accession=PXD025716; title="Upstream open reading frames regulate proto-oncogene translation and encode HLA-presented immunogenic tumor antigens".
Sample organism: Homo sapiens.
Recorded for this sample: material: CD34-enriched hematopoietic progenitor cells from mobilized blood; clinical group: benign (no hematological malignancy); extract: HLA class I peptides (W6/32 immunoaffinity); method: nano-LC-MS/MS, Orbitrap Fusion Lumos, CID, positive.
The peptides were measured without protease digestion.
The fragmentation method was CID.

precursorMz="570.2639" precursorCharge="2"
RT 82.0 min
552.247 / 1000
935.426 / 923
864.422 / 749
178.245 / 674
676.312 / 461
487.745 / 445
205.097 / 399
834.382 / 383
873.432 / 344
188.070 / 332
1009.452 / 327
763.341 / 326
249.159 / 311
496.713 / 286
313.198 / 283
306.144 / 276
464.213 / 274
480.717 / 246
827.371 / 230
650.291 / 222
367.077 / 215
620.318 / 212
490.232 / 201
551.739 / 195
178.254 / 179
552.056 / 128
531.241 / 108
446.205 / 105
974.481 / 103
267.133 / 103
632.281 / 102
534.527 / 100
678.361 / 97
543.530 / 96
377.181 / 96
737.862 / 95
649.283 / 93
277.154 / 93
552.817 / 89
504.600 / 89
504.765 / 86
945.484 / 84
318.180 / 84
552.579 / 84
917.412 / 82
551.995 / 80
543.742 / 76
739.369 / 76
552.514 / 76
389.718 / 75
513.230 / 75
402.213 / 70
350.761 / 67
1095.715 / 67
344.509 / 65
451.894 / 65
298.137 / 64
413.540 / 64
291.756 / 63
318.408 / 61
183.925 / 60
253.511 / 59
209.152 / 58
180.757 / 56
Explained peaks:
mz,ion
205.10,y1 +W
306.14,y2 +T
377.18,y3 +A
464.21,y4 +S
650.29,y5 +W
490.23,b4
676.31,b5 +W
763.34,b6 +S
834.38,b7 +A
935.43,b8 +T
446.21,y4-18
632.28,y5-18
917.41,b8-18
Peptide: QTLM[Oxidation]WSATW
Probability correct: 99%
Monoisotopic mass: 1138.5117 Da | Mass error: +1.3 ppm | Share of listed intensity explained: 30% | Cleavages seen: 5 of 8 | Precursor neutral mass: 1138.513 Da | Stretches of unproven order: Q1-M4